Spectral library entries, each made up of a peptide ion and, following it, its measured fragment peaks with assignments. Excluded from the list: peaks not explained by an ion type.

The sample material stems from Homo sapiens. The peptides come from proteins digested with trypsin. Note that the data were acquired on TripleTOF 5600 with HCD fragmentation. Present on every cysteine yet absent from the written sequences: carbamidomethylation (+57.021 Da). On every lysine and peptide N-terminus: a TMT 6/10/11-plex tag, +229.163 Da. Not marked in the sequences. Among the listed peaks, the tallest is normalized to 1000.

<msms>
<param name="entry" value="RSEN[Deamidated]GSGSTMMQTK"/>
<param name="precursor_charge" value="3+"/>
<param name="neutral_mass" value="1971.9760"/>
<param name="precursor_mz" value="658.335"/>
<peakList>
  <ion peak_mz="1106.536" rel_int="71" label="b9+"/>
  <ion peak_mz="1089.514" rel_int="71" label="b9-NH3+"/>
  <ion peak_mz="1088.532" rel_int="80" label="b9-H2O+"/>
  <ion peak_mz="918.448" rel_int="69" label="b7+"/>
  <ion peak_mz="901.429" rel_int="67" label="b7-NH3+"/>
  <ion peak_mz="867.463" rel_int="84" label="y5+"/>
  <ion peak_mz="736.418" rel_int="172" label="y4+"/>
  <ion peak_mz="717.377" rel_int="217" label="b4+"/>
  <ion peak_mz="700.359" rel_int="95" label="b4-NH3+"/>
  <ion peak_mz="605.384" rel_int="225" label="y3+"/>
  <ion peak_mz="588.357" rel_int="186" label="y3-NH3+"/>
  <ion peak_mz="553.771" rel_int="170" label="b9++"/>
  <ion peak_mz="544.763" rel_int="169" label="b9-H2O++"/>
  <ion peak_mz="503.247" rel_int="158" label="b8++"/>
  <ion peak_mz="494.239" rel_int="127" label="b8-H2O++"/>
  <ion peak_mz="477.325" rel_int="414" label="y2+"/>
  <ion peak_mz="459.729" rel_int="123" label="b7++"/>
  <ion peak_mz="431.219" rel_int="57" label="b6++"/>
  <ion peak_mz="376.277" rel_int="602" label="y1+"/>
  <ion peak_mz="359.191" rel_int="193" label="b4++"/>
  <ion peak_mz="301.678" rel_int="78" label="b3++"/>
  <ion peak_mz="230.170" rel_int="1000" label="tag ion"/>
</peakList>
</msms>
Est. probability: 0.99